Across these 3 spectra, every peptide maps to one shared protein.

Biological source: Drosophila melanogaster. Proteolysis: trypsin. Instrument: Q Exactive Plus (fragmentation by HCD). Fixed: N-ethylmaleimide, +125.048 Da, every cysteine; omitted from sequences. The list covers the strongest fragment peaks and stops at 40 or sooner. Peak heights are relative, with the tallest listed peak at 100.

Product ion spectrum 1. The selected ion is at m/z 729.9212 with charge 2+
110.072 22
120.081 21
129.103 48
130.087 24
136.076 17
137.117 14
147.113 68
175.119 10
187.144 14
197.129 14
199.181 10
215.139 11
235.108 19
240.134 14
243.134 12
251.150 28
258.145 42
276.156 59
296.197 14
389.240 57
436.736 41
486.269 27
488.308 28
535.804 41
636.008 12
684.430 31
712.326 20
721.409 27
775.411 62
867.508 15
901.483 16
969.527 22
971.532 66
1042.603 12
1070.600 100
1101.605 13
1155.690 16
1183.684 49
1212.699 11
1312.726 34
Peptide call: NIRDYIPVVIEK
Est. probability: 0.99
Fragment matches: 147.113 = y1 | 276.156 = y2 | 389.240 = y3 | 488.308 = y4 | 684.430 = y6 | 775.411 = b6 | 436.736 = b7++ | 971.532 = b8 | 486.269 = b8++ | 1070.600 = b9 | 535.804 = b9++ | 1183.684 = b10 | 1312.726 = b11 | 129.103 = y1-H2O | 130.087 = y1-NH3 | 258.145 = y2-H2O | 1042.603 = a9 | 1155.690 = a10 | 721.409 = p-NH3++ | 197.129 = int PV | 215.139 = int IE-CO | 243.134 = int IE | 296.197 = int PVV | 136.076 = imm Y

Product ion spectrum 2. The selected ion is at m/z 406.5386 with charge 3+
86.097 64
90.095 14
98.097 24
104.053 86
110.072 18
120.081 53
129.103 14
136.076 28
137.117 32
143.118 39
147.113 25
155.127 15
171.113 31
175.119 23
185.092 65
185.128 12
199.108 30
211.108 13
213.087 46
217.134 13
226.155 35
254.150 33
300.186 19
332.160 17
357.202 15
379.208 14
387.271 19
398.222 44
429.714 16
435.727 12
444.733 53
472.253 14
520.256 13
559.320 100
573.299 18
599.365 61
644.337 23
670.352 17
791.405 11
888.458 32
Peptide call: MPTPFATSHTK
Est. probability: 0.99
Fragment matches: 147.113 = y1 | 472.253 = y4 | 573.299 = y5 | 644.337 = y6 | 791.405 = y7 | 888.458 = y8 | 444.733 = y8++ | 129.103 = y1-H2O | 435.727 = y8-H2O++ | 104.053 = imm M | 110.072 = imm H | 120.081 = imm F

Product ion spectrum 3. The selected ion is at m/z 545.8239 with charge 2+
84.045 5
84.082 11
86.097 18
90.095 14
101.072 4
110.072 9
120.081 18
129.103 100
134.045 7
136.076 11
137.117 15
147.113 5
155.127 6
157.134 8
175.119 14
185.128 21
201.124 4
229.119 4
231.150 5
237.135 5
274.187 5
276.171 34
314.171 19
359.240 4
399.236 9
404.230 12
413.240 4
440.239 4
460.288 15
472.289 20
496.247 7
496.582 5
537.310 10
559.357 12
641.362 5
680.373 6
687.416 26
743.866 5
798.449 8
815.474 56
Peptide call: FKQQVTAIR
Est. probability: 0.99
Fragment matches: 175.119 = y1 | 359.240 = y3 | 460.288 = y4 | 559.357 = y5 | 687.416 = y6 | 815.474 = y7 | 472.289 = y8++ | 276.171 = b2 | 404.230 = b3 | 798.449 = y7-NH3 | 399.236 = y7-H2O++ | 537.310 = p-NH3++ | 157.134 = int AI-CO | 185.128 = int AI | 201.124 = int VT | 84.045 = imm Q-NH3 | 84.082 = imm K-NH3 | 86.097 = imm L/I | 101.072 = imm Q | 120.081 = imm F

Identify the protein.
Tyrosyl-DNA phosphodiesterase 1 (Tdp1, Q9VQM4).

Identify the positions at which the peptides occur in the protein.
NIRDYIPVVIEK (126-137), FKQQVTAIR (229-237), MPTPFATSHTK (240-250).

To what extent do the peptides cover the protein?
That is 32 of 580 residues, so 6%.